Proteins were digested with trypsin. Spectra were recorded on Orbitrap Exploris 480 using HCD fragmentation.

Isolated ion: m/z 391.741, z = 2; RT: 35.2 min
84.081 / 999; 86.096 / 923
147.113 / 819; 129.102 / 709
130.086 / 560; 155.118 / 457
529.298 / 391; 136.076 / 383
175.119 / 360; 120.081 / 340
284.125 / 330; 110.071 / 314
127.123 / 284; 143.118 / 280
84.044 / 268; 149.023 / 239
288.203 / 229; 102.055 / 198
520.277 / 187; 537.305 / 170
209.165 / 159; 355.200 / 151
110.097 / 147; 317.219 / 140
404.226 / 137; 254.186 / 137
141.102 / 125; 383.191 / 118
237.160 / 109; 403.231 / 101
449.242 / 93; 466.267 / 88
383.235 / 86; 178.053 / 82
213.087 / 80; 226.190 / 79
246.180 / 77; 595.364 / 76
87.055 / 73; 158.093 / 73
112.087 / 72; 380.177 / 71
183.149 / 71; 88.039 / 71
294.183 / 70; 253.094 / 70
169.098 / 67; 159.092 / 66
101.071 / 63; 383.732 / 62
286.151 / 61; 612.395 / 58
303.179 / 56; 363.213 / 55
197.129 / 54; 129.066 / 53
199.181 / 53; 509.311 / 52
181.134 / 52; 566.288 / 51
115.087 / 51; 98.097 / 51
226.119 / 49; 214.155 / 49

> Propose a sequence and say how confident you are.
1) (+26.02)-KVPDAVK [highly likely, 90%]

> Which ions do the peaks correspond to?
84.081 (imm. K-17), 147.113 (y1), 129.102 (y1-18), 130.086 (y1-17), 155.118 (b1), 529.298 (y5), 284.125 (internal-PDA), 127.123 (a1), 520.277 (b5-17), 537.305 (b5), 317.219 (y3), 254.186 (b2), 383.191 (internal-VPDA), 237.160 (b2-17), 449.242 (b4-17), 466.267 (b4), 226.190 (a2), 246.180 (y2), 88.039 (imm. D), 509.311 (a5)

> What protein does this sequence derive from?
Heat shock protein 22.6 (Hsp22.6, B9VTS8), residues 146 to 152 (not unique: other genes encoding it, 3).

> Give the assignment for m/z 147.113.
The ion at m/z 147.113 is y1, corresponding to the last residue (K), charge 1+.